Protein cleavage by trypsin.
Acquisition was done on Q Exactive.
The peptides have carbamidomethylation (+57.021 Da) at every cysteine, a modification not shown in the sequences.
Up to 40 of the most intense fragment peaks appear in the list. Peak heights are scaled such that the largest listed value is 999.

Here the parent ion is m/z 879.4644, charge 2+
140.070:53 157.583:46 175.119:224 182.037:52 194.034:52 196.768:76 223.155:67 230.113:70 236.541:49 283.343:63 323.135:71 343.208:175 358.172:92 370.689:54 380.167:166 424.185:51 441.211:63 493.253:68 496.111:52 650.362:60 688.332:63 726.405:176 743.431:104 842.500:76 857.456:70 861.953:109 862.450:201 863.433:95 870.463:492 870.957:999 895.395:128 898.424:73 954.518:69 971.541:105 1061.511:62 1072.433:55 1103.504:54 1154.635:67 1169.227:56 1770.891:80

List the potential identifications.
#1 QTQTQTVEVPFRPAR, 0.99

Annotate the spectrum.
* 870.957 = prec-NH3^2
* 870.463 = prec-H2O^2
* 175.119 = y1
* 726.405 = y6-NH3
* 343.208 = y3
* 971.541 = y8
* 743.431 = y6
* 358.172 = b3
* 842.500 = y7
* 898.424 = b8-H2O
* 230.113 = b2
* 954.518 = y8-NH3
* 1154.635 = y10-NH3
* 688.332 = b6
* 441.211 = b4-H2O
* 650.362 = y11^2

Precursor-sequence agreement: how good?
Against the calculated m/z of 879.4683, the error is -4.4 ppm.

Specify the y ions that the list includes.
y1, y3, y6, y7, y8 and y11.

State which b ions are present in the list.
b2, b3 and b6.